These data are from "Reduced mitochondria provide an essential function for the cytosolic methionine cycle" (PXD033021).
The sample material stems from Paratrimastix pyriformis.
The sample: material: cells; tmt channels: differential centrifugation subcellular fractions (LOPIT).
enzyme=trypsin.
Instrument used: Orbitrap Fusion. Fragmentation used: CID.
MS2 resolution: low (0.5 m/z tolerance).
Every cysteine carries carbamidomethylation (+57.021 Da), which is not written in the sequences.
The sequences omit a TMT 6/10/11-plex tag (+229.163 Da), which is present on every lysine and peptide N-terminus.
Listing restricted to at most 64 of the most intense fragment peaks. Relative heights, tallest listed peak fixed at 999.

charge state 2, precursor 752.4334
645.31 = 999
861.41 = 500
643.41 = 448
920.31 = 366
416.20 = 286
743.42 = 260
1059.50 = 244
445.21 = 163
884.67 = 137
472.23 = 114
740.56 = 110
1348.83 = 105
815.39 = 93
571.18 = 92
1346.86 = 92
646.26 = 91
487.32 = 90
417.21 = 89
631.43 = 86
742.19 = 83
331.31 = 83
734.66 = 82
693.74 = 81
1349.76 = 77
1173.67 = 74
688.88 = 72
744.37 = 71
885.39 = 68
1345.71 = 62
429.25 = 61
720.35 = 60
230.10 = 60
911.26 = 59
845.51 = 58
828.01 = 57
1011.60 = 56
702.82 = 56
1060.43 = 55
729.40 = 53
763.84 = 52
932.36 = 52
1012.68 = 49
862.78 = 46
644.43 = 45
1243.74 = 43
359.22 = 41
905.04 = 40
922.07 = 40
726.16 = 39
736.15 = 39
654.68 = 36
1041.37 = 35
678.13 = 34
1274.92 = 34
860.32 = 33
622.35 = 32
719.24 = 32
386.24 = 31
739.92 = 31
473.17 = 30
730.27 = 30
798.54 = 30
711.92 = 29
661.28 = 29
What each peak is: b(8)²⁺ 645.31; b(6) 861.41; y(4) 643.41; prec-H2O²⁺ 743.42; y(8) 1059.50; b(2) 445.21; y(6) 815.39; b(1) 331.31; y(9) 1173.67; y(8)+i 1060.43; b(5)-NH3 729.40; b(7) 932.36; y(4)+i 644.43; b(5)-NH3+i 730.27; a(4) 661.28
Best hit: TNPFGDAKPV 99%
Bond coverage: 6 of 9
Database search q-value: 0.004
Protein: RRM domain-containing protein (PAPYR_2033, A0ABQ8UUN9)
Position in protein: 237-246
Taxon: Paratrimastix pyriformis
Precursor neutral mass: 1502.852 Da
Specificity: one end was not made by the enzyme